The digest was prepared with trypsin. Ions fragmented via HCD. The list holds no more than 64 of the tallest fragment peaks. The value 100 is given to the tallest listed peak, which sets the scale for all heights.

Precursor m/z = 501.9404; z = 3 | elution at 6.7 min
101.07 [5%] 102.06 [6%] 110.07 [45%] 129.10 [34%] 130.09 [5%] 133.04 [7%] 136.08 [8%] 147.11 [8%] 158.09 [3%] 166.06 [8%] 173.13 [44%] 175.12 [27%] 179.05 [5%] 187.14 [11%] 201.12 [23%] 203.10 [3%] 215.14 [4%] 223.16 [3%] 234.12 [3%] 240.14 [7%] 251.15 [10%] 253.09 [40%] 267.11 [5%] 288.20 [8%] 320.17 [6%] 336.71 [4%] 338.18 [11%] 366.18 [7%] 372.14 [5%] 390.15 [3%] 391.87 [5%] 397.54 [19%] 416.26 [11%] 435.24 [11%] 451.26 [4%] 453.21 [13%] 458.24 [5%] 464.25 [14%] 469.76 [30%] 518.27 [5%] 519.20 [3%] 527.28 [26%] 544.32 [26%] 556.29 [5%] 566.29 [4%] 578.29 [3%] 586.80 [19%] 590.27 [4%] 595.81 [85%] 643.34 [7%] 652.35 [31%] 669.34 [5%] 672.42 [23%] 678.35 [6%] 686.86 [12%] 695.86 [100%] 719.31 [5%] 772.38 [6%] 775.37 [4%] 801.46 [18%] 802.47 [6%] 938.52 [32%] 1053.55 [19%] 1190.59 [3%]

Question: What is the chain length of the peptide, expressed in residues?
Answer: Peptide length = 12 residues.

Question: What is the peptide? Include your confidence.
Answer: ISIHDHEKQQLR (0.99)

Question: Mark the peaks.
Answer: 175.12 [y1 +R]; 288.20 [y2 +L]; 416.26 [y3 +Q]; 544.32 [y4 +Q]; 672.42 [y5 +K]; 336.71 [y5++]; 801.46 [y6 +E]; 938.52 [y7 +H]; 469.76 [y7++]; 1053.55 [y8 +D]; 527.28 [y8++]; 595.81 [y9++ +H]; 397.54 [y9+++]; 652.35 [y10++ +I]; 435.24 [y10+++]; 695.86 [y11++ +S]; 464.25 [y11+++]; 201.12 [b2 +IS]; 566.29 [b5 +IHD]; 158.09 [y1-NH3]; 518.27 [y8-H2O++]; 586.80 [y9-H2O++]; 643.34 [y10-H2O++]; 686.86 [y11-H2O++]; 173.13 [a2]; 223.16 [internal IH-CO]; 251.15 [internal IH]; 253.09 [internal HD]; 267.11 [internal HE]; 320.17 [internal SIH-H2O]; 338.18 [internal SIH]; 366.18 [internal IHD]; 390.15 [internal HDH]; 453.21 [internal SIHD]; 519.20 [internal HDHE]; 101.07 [imm Q]; 102.06 [imm E]; 110.07 [imm H]